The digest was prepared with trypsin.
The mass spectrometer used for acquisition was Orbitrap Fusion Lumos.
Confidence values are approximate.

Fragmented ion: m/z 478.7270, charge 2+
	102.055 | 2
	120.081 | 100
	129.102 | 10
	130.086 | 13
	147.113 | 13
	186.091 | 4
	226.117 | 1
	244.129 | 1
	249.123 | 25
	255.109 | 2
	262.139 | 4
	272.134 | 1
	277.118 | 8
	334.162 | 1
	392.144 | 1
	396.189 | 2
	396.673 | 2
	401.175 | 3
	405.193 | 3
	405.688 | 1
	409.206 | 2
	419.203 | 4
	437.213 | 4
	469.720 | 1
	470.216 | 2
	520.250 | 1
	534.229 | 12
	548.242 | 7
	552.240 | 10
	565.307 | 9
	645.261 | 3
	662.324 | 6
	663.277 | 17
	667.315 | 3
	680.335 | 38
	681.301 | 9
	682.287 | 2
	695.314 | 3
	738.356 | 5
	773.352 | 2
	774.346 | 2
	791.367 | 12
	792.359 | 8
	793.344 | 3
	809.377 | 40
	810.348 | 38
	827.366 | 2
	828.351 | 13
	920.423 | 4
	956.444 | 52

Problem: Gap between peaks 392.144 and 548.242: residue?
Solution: Spacing 156.098 -> arginine (R), residue mass 156.101.

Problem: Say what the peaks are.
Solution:
ion	m/z
y1 +K	147.113
y2 +D	262.139
y3 +F	409.206
y4 +R	565.307
y5 +D	680.335
y6 +E	809.377
y6^2+	405.193
b2 +FE	277.118
b3 +D	392.144
b4 +R	548.242
b5 +F	695.314
y1-H2O	129.102
y1-NH3	130.086
y2-H2O	244.129
y5-H2O	662.324
y6-H2O	791.367
y6-H2O^2+	396.189
a2	249.123
a4	520.250
a5	667.315
precursor-H2O^2+	469.720
precursor-NH3^2+	470.216
precursor	956.444
int DR	272.134
int EDR	401.175
int DRF	419.203
int DRFD	534.229
immonium E	102.055
immonium F	120.081

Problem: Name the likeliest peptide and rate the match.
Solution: FEDRFDK [0.99]